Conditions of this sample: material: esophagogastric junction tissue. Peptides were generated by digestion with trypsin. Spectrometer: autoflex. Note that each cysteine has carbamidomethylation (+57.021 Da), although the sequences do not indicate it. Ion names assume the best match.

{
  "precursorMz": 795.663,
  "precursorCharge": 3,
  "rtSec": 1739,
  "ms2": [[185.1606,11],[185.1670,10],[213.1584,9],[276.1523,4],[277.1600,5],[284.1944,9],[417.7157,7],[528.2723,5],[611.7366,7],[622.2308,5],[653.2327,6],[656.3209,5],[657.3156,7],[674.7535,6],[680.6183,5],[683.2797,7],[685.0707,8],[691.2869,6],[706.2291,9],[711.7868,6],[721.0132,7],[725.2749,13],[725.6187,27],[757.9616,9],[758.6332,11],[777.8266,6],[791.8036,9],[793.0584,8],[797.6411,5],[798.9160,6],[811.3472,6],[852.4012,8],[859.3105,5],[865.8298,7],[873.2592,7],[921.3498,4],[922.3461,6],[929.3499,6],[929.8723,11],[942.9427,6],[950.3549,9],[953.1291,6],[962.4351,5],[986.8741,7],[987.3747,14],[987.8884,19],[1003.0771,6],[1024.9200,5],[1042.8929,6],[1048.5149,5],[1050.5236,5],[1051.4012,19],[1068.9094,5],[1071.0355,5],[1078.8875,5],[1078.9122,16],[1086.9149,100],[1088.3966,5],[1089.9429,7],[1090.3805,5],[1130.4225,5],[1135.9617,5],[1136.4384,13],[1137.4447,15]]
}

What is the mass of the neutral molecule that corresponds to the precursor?
Neutral mass: 2383.967 Da; formula: (m/z − 1.00728) × 3.

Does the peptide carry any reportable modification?
No.

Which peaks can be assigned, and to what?
276.15: y2 +EK
683.28: y5 +YDE
929.35: y7 +DM
711.79: y12^2
791.80: y13^2 +C
986.87: y16^2 +DQF
1051.40: y17^2 +E
1086.91: y18^2 +A
1136.44: y19^2 +V
757.96: y19^3
213.16: b2 +IV
284.19: b3 +A
528.27: b5 +ED
656.32: b6 +Q
674.75: y11-17^2
1042.89: y17-17^2
777.83: b14-17^2
185.17: a2
987.37: y16^2 M+1

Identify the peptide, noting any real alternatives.
1. IVAEDQFCGHQGNDMYDEEK [firm, 99%]